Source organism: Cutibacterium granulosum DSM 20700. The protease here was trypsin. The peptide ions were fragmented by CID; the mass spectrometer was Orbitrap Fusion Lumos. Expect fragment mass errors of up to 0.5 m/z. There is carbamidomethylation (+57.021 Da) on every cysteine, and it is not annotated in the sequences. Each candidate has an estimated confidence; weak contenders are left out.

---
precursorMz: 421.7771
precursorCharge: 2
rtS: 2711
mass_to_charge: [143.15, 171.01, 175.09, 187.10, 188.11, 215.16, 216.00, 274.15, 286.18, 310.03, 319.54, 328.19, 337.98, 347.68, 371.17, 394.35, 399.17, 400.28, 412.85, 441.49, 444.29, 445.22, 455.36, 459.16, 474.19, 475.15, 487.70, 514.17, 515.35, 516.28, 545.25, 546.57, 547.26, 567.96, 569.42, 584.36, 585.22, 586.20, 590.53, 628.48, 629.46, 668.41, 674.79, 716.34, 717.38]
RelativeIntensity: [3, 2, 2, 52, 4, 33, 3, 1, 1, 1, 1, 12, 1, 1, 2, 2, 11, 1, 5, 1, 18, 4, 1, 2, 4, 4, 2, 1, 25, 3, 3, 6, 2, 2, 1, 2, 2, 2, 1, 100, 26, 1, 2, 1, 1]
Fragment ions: {"y1+": 175.09, "y4+": 444.29, "y5+": 515.35, "y6+": 628.48, "b2+": 215.16, "b3+": 328.19, "b4+": 399.17, "a2+": 187.10, "parent-H2O++": 412.85, "b4+ M+1": 400.28, "y4+ M+1": 445.22, "y5+ M+1": 516.28, "y6+ M+1": 629.46}
Assignment: TILAGLVR, 0.99
Mods: none; Elemental formula: C38H71N11O10; Calculated monoisotopic mass: 841.5385 Da; Error: +1.3 ppm; Matched intensity: 82%; Cleavages seen: 4 of 7; Source protein: Putative exodeoxyribonuclease V, gamma subunit (H641_02202, U1GMA3); Protein positions: 955-962; Neutral mass: 841.540 Da; Order not shown by the fragments: T1-I2, G5-V7